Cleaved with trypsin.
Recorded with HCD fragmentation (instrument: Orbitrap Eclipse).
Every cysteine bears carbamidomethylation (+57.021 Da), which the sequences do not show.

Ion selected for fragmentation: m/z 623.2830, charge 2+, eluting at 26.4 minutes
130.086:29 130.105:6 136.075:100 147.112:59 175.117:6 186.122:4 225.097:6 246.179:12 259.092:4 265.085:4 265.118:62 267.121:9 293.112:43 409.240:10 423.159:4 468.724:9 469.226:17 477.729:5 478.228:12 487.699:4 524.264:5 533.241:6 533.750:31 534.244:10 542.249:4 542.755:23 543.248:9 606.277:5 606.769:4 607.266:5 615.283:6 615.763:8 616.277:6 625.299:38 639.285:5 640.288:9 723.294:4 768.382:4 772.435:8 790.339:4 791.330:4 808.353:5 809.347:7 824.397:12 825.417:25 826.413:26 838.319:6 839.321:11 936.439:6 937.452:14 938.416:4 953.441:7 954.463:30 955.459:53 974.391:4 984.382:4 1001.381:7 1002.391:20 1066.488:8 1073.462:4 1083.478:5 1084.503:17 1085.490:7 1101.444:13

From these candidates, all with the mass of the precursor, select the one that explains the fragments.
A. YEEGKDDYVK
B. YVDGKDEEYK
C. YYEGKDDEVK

Option: A; peptide: YEEGKDDYVK. The matched b and y ions number 7 for A, 1 for B and 2 for C.

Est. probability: 99%
Fragment assignments:
m/z 147.112: y1
m/z 246.179: y2
m/z 409.240: y3
m/z 524.264: y4
m/z 639.285: y5
m/z 824.397: y7
m/z 953.441: y8
m/z 293.112: b2
m/z 607.266: b5
m/z 130.086: y1-NH3
m/z 936.439: y8-NH3
m/z 468.724: y8-NH3^2+
m/z 533.241: y9-NH3^2+
m/z 265.118: a2
m/z 136.075: Y immonium